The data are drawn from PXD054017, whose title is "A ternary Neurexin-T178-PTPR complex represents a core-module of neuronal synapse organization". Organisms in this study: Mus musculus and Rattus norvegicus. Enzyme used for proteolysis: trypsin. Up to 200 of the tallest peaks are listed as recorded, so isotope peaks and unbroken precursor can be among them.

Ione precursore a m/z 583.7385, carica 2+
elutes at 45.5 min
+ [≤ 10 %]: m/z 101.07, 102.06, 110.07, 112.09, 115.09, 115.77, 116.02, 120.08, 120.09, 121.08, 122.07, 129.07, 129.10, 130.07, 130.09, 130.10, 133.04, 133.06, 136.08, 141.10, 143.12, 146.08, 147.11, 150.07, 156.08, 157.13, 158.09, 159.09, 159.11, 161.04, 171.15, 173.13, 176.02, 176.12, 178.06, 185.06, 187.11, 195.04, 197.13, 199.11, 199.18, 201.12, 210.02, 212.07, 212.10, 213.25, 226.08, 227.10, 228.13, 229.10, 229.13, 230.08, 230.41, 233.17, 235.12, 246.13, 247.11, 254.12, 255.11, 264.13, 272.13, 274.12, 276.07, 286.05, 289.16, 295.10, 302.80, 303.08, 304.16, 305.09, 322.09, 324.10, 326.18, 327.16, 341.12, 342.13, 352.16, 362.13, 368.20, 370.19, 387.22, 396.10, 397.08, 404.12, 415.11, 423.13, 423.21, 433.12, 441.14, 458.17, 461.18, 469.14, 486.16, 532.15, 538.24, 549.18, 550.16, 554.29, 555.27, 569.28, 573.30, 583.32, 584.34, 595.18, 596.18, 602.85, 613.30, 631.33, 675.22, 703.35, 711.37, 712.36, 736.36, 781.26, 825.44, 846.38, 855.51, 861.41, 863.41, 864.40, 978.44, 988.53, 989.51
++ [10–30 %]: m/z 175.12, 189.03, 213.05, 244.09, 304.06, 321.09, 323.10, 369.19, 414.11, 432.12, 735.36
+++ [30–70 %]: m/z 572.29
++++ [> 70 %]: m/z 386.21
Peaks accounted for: 175.12 y1 +R, 289.16 y2 +N, 386.21 y3 +P, 572.29 y4 +W, 735.36 y5 +Y, 863.41 y6 +Q, 978.44 y7 +D, 189.03 b1 +(+27.99)-C(+57.02), 304.06 b2 +D, 432.12 b3 +Q, 595.18 b4 +Y, 781.26 b5 +W, 158.09 y1-NH3, 272.13 y2-NH3, 368.20 y3-H2O, 369.19 y3-NH3, 554.29 y4-H2O, 555.27 y4-NH3, 846.38 y6-NH3, 286.05 b2-H2O, 414.11 b3-H2O, 161.04 a1, 276.07 a2, 404.12 a3, 212.10 int. PN, 244.09 int. DQ, 101.07 imm Q, 112.09 imm R-NH3, 133.04 imm C(cam), 136.08 imm Y, 159.09 imm W, 176.12 y1+i, 370.19 y3-NH3+i, 387.22 y3+i, 415.11 b3-H2O+i, 433.12 b3+i, 573.30 y4+i, 736.36 y5+i
Best hit: (+27.99)-C(+57.02)DQYWPNR (0.90)
Modifications: formylation on the N-terminus and carbamidomethylation on C1; Elemental formula: C50H67N15O16S; Theoretical neutral mass: 1165.4611 Da; Precursor error: +1.2 ppm; Explained intensity: 61%; Cleavages seen: 7 of 7; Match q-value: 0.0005; Observed mass: 1165.462 Da